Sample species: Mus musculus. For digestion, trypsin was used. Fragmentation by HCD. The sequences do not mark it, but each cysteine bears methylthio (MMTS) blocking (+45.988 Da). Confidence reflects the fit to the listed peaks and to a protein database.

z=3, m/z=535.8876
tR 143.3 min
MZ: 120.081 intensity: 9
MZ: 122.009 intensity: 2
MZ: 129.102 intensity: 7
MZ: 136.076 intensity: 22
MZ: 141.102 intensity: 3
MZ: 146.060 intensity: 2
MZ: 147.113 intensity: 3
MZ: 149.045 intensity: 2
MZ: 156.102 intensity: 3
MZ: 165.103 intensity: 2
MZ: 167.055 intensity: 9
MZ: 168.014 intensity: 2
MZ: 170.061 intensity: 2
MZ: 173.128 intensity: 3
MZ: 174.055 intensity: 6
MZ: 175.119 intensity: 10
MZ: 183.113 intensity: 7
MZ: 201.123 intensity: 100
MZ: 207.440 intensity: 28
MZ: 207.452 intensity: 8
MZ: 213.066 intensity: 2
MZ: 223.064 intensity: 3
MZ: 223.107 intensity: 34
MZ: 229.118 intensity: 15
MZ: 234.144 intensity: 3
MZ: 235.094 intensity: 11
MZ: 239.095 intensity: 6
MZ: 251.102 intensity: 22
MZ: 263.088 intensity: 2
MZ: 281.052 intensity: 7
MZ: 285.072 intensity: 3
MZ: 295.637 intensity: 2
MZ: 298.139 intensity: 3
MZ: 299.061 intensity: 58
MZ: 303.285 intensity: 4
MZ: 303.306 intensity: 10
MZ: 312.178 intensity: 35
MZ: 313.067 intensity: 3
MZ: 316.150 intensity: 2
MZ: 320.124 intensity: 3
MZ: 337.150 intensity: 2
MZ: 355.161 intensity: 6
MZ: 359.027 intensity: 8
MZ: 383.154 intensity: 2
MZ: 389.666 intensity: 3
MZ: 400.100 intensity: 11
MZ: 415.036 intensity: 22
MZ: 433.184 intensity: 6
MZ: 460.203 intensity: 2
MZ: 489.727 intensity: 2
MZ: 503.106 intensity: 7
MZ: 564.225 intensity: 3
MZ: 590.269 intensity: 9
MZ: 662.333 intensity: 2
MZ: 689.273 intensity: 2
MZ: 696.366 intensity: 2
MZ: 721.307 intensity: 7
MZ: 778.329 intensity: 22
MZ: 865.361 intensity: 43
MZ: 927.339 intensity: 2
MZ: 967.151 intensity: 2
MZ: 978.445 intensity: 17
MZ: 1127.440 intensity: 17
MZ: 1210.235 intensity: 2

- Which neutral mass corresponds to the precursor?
  1604.641 Da, where the mass equals 3 times (m/z − 1.00728).

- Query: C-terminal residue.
  The residue is arginine (R).

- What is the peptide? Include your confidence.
  DLSYCLSGMYDHR - firm, 99%

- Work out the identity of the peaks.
  201.12 is a2, 865.36 is y7, 312.18 is y2, 223.11 is int SY-28, 251.10 is int SY, 778.33 is y6, 136.08 is immonium Y, 978.45 is y8, 1127.44 is y9, 229.12 is b2, 235.09 is int CL-28, 400.10 is int SYC, 175.12 is y1, 590.27 is y4, 721.31 is y5, 433.18 is y7^2, 285.07 is int YC-28, 313.07 is int YC, 564.23 is y9^2, 298.14 is b3-18, 389.67 is y6^2, 489.73 is y8^2, 263.09 is int CL, 316.15 is b3, 295.64 is y4^2, 689.27 is y11^2

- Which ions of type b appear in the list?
  b2 and b3.

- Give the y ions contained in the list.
  y1, y2, y4, y5, y6, y7, y8, y9 and y11.

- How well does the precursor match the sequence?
  The computed m/z is 535.8880; the error is therefore -0.7 ppm.